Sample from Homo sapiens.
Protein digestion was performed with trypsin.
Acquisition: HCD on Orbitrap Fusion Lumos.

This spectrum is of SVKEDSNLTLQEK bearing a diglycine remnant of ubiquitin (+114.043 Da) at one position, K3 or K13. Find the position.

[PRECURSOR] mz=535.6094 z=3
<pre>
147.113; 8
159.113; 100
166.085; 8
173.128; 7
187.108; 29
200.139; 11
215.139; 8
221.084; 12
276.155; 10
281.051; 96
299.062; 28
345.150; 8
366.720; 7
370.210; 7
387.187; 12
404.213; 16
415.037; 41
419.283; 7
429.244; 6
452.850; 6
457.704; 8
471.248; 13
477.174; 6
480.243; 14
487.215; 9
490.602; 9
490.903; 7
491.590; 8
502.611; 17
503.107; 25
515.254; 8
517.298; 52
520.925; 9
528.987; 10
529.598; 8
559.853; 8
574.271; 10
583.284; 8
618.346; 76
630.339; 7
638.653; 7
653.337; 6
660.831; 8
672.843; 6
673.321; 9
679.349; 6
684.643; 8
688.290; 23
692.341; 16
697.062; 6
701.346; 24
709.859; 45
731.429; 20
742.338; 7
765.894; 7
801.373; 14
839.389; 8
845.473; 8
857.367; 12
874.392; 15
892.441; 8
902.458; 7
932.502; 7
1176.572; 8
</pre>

The assignment to K3 agrees with y4 at 517.298, y5 at 618.346 and y6 at 731.429, while the assignment to K13 does not. The modification is placed on K3, which gives SVK[GG]EDSNLTLQEK.

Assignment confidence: 99%
Assigned peaks:
* 159.11 = a2
* 618.35 = y5
* 517.30 = y4
* 709.86 = y11++
* 187.11 = b2
* 701.35 = y11-NH3++
* 731.43 = y6
* 404.21 = y3
* 874.39 = b7
* 857.37 = b7-NH3
* 387.19 = y3-NH3
* 276.16 = y2
* 673.32 = b5
* 487.22 = int(K[GG]ED)
* 1176.57 = y10
* 215.14 = int(LT)
* 845.47 = y7
* 147.11 = y1
* 742.34 = b6-H2O
* 932.50 = y8
* 429.24 = b3